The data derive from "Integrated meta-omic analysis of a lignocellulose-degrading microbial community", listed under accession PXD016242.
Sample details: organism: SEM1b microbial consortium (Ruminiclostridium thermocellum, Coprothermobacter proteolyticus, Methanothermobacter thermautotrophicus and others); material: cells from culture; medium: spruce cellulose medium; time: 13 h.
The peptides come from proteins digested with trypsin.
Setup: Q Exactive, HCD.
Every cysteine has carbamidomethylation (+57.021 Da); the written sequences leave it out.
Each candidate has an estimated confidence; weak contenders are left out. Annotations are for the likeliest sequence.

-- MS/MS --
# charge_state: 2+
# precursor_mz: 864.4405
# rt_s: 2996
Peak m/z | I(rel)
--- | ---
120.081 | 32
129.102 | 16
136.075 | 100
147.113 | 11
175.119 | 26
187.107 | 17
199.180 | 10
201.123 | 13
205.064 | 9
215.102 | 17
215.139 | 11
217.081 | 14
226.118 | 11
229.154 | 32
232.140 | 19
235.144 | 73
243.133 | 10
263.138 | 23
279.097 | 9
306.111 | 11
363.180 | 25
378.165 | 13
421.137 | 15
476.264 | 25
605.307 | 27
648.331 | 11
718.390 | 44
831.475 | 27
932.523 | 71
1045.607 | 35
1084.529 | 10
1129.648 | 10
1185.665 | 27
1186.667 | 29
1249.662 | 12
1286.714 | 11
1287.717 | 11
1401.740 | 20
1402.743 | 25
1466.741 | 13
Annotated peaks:
- 175.119: y1
- 232.140: y2
- 363.180: y3
- 476.264: y4
- 605.307: y5
- 718.390: y6
- 831.475: y7
- 932.523: y8
- 1045.607: y9
- 1249.662: y11
- 263.138: b2
- 378.165: b3
- 1185.665: y11-CH4SO
- 1286.714: y12-CH4SO
- 1401.740: y13-CH4SO
- 235.144: a2
- 205.064: internal-GM[+15.9949]
- 215.139: internal-IT
- 217.081: internal-DT
- 243.133: internal-LE
- 279.097: internal-YD
- 306.111: internal-TGM[+15.9949]
- 421.137: internal-DTGM[+15.9949]
- 136.075: imm Y
- 1186.667: y11-CH4SO isotope
- 1287.717: y12-CH4SO isotope
- 1402.743: y13-CH4SO isotope
Best hit: VYDTGM[+15.9949]ITILEIMGR
How sure: 99%
Competing matches: none
Modifications: oxidation on M6
Explained intensity: 78%
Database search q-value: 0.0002
Order not shown by the fragments: V1-Y2, G5-M6